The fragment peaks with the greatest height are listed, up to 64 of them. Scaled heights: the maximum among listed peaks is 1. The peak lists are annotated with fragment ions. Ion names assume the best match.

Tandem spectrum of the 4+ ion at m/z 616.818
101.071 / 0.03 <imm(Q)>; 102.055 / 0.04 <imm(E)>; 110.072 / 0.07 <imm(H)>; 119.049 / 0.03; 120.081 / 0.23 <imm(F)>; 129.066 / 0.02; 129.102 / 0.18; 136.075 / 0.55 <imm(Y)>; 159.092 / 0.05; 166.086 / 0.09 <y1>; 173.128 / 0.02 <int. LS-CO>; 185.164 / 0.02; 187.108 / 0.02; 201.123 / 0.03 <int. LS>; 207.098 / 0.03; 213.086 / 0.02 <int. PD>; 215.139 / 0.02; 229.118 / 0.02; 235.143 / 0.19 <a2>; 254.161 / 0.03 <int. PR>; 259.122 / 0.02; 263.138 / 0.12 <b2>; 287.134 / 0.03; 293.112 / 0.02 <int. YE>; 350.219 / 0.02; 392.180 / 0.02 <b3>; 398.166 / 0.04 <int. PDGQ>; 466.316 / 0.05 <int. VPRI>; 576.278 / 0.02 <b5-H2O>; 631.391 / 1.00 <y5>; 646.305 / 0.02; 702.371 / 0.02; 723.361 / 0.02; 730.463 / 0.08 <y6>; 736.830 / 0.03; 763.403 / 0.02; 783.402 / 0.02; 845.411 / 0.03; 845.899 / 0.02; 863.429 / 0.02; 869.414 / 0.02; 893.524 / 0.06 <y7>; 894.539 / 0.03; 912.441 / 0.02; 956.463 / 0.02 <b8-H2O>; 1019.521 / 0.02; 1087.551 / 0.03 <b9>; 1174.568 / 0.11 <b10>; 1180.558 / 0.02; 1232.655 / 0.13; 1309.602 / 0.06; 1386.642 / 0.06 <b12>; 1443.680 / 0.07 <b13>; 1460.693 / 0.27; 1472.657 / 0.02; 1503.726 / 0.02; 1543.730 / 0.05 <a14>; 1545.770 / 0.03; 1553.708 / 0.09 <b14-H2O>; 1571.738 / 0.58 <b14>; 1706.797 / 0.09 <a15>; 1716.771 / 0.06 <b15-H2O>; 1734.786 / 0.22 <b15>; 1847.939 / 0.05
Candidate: VYETTDKHLSPDGQYVPRIVF [0.99]
PTMs: none | Molecular formula: C113H170N28O34 | Cleavages seen: 10 of 20 | From protein: Anterior gradient protein 2 homolog (Agr2, O88312) | Location: 110-130 | Organism: Mus musculus

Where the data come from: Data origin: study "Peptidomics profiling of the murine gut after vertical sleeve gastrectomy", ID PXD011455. organism=Mus musculus. Conditions of this sample: extract: 80% acetonitrile supernatant, HLB solid phase extraction, reduced and alkylated peptides. Protease digestion: not performed. Instrument = Q Exactive.